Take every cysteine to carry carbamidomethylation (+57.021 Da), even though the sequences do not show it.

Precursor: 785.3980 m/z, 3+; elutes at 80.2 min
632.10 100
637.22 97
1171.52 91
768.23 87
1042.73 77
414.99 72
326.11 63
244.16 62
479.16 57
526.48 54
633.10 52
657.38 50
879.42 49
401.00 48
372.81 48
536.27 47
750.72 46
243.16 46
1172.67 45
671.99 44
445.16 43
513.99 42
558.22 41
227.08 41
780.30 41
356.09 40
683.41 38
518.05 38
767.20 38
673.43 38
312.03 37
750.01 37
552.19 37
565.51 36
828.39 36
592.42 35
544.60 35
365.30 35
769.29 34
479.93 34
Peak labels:
536.27  y4+
637.22  y5+
879.42  y7+
1042.73  y8+
1171.52  y9+
518.05  b4+
632.10  b5+
828.39  b7+
592.42  b10++
633.10  b5+ M+1
1172.67  y9+ M+1
Sequence: M(ox)QNQNPVELIEYELTTFIR
Chance of being right: 0.99
Other possibilities: none found
Modified residues: oxidation on M1
Theoretical neutral mass: 2353.1624 Da
Intensity explained: 34%
Observed mass: 2353.172 Da

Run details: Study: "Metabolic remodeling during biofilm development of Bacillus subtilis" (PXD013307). Species of origin: Bacillus subtilis subsp. subtilis NCIB 3610 = ATCC 6051 = DSM 10. Conditions of this sample: strain: NCIB 3610; material: pellicle biofilm cells; time: 28 h. Digested with trypsin. Frag. method: HCD. Fragments were measured at unit resolution, so match them within 0.5 m/z.